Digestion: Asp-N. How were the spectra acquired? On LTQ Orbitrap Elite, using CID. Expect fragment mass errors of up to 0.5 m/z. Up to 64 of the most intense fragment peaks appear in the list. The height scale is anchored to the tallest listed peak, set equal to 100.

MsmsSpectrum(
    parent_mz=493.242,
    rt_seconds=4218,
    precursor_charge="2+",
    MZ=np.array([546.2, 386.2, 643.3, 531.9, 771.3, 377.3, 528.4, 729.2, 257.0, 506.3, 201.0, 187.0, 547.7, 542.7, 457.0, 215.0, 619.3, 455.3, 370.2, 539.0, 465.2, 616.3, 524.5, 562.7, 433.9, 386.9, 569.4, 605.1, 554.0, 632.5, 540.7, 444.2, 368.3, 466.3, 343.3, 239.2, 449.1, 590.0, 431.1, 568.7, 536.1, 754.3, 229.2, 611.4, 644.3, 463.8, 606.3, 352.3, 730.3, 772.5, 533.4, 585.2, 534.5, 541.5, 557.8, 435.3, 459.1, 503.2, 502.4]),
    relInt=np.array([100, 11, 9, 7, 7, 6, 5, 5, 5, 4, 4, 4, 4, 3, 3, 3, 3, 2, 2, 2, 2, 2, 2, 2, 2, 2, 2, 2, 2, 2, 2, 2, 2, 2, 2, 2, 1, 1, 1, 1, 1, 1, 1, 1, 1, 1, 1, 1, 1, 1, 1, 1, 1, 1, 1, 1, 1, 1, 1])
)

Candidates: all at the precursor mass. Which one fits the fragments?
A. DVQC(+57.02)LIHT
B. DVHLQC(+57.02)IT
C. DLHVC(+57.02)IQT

DVQC(+57.02)LIHT, choice A.

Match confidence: 99%
Matched peaks:
| m/z | ion |
|---|---|
| 257.0 | y(2) |
| 370.2 | y(3) |
| 643.3 | y(5) |
| 771.3 | y(6) |
| 386.2 | y(6)^2+ |
| 215.0 | b(2) |
| 616.3 | b(5) |
| 729.2 | b(6) |
| 465.2 | y(4)-H2O |
| 187.0 | a(2) |
| 644.3 | y(5) iso1 |
| 730.3 | b(6) iso1 |